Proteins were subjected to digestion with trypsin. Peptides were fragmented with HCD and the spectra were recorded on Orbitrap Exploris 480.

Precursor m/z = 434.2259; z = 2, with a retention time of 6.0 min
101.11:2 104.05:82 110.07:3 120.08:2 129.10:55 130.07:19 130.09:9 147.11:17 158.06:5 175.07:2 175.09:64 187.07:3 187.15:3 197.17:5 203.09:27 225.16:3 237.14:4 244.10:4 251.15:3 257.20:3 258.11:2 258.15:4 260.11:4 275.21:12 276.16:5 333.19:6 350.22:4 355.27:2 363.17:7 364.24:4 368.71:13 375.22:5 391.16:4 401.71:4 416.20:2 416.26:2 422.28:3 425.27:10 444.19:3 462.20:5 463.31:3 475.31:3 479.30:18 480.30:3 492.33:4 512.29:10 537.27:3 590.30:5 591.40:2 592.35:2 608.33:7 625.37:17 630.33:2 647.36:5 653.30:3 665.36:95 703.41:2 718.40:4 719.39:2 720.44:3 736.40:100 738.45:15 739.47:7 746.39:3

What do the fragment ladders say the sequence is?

Precursor at m/z 434.2259 and 2+, hence neutral mass 866.437 Da.

y series, C-terminal residue first, counted from water plus a proton (19.018):
y1 147.11: +128.09 = K
y2 275.21: +128.10 = K
y3 422.28: +147.07 = F
y4 479.30: +57.02 = G
y 665.36: +186.06 = a gap that could be W, or A + D, or E + G
y 736.40: +71.04 = A
Whole peptide (MH+) minus the last y ion: 131.04 = M

b series, read from the N-terminus, starting from a proton (1.007):
b2 203.09: +202.08 = a gap that could be A + M, or C + V, or T + T
b3 260.11: +57.02 = G

Between the cleavages of b 260.11 and y 479.30, by the precursor mass: 129.04 = E

matched_peptide = MAGEGFKK; calculated_mass = 866.432 Da.

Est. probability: 99%
Ions assigned: 101.11: imm. K; 104.05: imm. M; 120.08: imm. F; 129.10: y1-H2O; 130.09: y1-NH3; 147.11: y1; 175.09: a2; 187.07: int(GE); 203.09: b2; 244.10: int(GEG); 257.20: y2-H2O; 258.11: int(AGE); 260.11: b3; 275.21: y2; 333.19: y6^2; 368.71: y7^2; 391.16: int(GEGF); 422.28: y3; 479.30: y4; 665.36: y6; 718.40: y7-H2O; 736.40: y7
Likely also present: KLIHVEK, 2+, precursor 433.78. Ions: 355.27: b3; 375.22: y3; 492.33: b4; 512.29: y4; 591.40: b5; 625.37: y5; 720.44: b6; 738.45: y6